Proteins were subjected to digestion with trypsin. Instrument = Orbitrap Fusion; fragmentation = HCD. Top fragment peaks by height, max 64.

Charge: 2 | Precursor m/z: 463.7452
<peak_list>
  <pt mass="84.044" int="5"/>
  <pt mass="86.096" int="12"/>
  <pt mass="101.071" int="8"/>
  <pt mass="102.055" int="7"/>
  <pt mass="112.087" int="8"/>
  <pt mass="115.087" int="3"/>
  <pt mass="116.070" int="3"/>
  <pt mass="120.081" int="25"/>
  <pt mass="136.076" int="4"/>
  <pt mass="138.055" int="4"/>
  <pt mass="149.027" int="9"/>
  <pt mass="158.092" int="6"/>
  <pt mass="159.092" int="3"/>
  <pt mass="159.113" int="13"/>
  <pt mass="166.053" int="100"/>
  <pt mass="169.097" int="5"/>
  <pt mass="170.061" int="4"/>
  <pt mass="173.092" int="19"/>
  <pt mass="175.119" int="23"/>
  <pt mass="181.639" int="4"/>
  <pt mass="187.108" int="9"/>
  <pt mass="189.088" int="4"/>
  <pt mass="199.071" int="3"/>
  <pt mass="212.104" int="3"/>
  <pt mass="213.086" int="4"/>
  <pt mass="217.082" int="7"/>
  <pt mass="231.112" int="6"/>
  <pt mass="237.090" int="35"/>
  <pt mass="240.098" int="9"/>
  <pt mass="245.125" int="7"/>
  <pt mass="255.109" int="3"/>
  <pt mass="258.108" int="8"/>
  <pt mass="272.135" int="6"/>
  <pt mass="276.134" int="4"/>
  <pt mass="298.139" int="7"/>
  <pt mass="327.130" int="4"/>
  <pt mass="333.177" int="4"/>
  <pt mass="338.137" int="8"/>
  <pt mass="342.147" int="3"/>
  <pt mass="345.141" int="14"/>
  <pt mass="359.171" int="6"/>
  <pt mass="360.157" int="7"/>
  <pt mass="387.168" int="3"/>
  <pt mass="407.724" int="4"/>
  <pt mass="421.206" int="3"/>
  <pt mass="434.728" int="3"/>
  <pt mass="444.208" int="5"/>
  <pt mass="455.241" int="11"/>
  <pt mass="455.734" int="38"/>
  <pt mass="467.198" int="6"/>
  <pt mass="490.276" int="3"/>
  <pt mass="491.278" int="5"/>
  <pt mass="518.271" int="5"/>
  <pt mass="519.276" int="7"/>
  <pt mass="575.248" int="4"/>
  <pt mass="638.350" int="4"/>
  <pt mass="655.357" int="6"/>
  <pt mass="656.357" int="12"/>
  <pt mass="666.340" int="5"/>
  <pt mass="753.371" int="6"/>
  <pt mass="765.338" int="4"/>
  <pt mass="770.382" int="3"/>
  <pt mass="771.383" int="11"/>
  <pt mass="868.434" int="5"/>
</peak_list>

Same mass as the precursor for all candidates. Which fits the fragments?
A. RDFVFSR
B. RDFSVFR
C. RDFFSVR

Answer: A (RDFVFSR). Matching the b and y ions to the spectrum gives 6 for A, 4 for B and 4 for C.

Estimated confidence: 95%
Peak annotations:
- immonium R-17, 112.087
- immonium F, 120.081
- y1-17, 158.092
- y1, 175.119
- y2-17, 245.125
- b2-17, 255.109
- b2, 272.135
- b5(2+), 333.177
- y4-18, 490.276
- b4, 518.271
- y5, 655.357
- y6, 770.382